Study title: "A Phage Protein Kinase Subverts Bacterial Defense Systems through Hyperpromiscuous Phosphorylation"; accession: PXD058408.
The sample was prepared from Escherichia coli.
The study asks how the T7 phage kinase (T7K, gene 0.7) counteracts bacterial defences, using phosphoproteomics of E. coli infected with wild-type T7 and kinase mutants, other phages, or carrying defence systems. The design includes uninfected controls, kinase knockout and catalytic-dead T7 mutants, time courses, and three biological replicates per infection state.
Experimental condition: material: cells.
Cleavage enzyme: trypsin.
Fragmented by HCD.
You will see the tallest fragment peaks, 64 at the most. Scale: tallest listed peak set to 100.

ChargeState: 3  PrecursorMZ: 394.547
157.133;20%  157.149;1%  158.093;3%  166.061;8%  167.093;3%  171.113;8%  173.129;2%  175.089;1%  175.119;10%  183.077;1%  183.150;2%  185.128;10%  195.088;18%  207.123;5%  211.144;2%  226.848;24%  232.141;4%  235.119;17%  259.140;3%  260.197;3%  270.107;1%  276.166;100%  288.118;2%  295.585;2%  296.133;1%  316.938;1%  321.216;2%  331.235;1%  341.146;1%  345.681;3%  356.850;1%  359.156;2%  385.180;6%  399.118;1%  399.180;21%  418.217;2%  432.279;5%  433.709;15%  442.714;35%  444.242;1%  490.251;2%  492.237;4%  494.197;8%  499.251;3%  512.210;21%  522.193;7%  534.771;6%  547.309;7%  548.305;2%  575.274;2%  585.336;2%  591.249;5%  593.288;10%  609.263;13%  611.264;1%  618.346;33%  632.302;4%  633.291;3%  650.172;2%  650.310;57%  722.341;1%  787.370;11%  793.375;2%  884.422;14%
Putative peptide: IAIPHGTTDTR
Certainty: almost certain
Modified residues: none
Intensity explained: 66%
Bond coverage: 9 of 10
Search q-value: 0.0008
From protein: Multiphosphoryl transfer protein (fruB, P69812)
Residues: 58-68
Observed mass: 1180.619 Da
Specificity: one end was not made by the enzyme
Residues the ladder does not order: T8-D9
Identified fragments: 175.119 y1; 276.166 y2; 492.237 y4; 593.288 y5; 650.310 y6; 787.370 y7; 884.422 y8; 442.714 y8(2+); 499.251 y9(2+); 534.771 y10(2+); 356.850 y10(3+); 185.128 b2; 158.093 y1-NH3; 259.140 y2-NH3; 575.274 y5-H2O; 632.302 y6-H2O; 385.180 y7-H2O(2+); 433.709 y8-H2O(2+); 490.251 y9-H2O(2+); 157.133 a2; 167.093 int(HG-CO); 183.150 int(IP-CO); 195.088 int(HG); 207.123 int(PH-CO); 211.144 int(IP); 235.119 int(PH); 296.133 int(HGT); 609.263 int(PHGTTD)